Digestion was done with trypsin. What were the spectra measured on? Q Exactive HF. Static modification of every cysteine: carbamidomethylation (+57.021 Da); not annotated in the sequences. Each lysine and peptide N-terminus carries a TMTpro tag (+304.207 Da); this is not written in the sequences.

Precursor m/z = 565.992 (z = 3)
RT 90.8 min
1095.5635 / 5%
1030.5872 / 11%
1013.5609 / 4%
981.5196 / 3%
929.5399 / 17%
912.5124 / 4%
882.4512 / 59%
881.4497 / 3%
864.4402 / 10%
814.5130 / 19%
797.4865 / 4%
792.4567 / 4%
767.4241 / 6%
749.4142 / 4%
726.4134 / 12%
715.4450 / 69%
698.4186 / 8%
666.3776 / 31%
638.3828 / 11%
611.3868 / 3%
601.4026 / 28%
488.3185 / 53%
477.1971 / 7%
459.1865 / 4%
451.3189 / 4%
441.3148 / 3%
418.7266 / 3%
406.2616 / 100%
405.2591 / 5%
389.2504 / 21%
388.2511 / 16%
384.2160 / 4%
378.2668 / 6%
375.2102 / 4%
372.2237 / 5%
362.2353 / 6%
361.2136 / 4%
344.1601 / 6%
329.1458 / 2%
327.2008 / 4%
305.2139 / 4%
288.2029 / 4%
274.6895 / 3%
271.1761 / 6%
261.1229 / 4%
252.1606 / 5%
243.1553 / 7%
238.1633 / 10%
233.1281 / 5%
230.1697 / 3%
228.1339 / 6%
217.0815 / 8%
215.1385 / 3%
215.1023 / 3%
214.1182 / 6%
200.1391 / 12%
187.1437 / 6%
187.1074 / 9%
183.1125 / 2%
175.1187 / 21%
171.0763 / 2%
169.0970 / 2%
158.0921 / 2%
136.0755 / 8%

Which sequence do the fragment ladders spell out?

With a charge of 3+, the precursor at m/z 565.992 amounts to 1694.954 Da as a neutral molecule.

The y-ion series, read from the C-terminus, with a start of 19.018 (water plus a proton):
y1 175.1187: +156.1009 = R
y2 288.2029: +113.0842 = L/I
y3 389.2504: +101.0475 = T
y4 488.3185: +99.0681 = V
y5 601.4026: +113.0841 = L/I
y6 715.4450: +114.0424 = N
y7 814.5130: +99.0680 = V
y8 929.5399: +115.0269 = D
y9 1030.5872: +101.0473 = T
Delta mass, final y ion to intact peptide (MH+): 665.37 = an unread stretch

b-ion ladder, read starting at the N-terminus, from a single proton (1.007):
b1 406.2616: +405.2543 = T with the terminal +304.21
b3 666.3776: +260.1160 = a gap, perhaps L/I + M(+15.99), or P + Y
b4 767.4241: +101.0465 = T
b5 882.4512: +115.0271 = D
b6 981.5196: +99.0684 = V
b7 1095.5635: +114.0439 = N

So far the sequence reads T<260.1160>TDVNLVTLR, with masses in place of the unread parts. L stands for leucine or isoleucine, which have the same mass.

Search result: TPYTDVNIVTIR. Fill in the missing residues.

PY accounts for the 260.1160 gap (calc. 260.116).
The whole peptide comes to 1694.953 Da, against 1694.954 measured.

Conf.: 0.99
Fragment matches:
  175.1187 y1 +R
  288.2029 y2 +I
  389.2504 y3 +T
  488.3185 y4 +V
  601.4026 y5 +I
  715.4450 y6 +N
  814.5130 y7 +V
  929.5399 y8 +D
  1030.5872 y9 +T
  406.2616 b1 +T
  666.3776 b3 +PY
  767.4241 b4 +T
  882.4512 b5 +D
  981.5196 b6 +V
  1095.5635 b7 +N
  158.0921 y1-17
  271.1761 y2-17
  372.2237 y3-17
  698.4186 y6-17
  797.4865 y7-17
  912.5124 y8-17
  1013.5609 y9-17
  749.4142 b4-18
  864.4402 b5-18
  378.2668 a1
  638.3828 a3
  187.1074 internal-DV-28
  187.1437 internal-TI-28
  200.1391 internal-NI-28
  214.1182 internal-VN
  215.1023 internal-DV
  215.1385 internal-TI
  217.0815 internal-TD
  228.1339 internal-NI
  233.1281 internal-PY-28
  261.1229 internal-PY
  327.2008 internal-VNI
  329.1458 internal-DVN
  477.1971 internal-PYTD
  136.0755 immonium Y
  305.2139 intact tag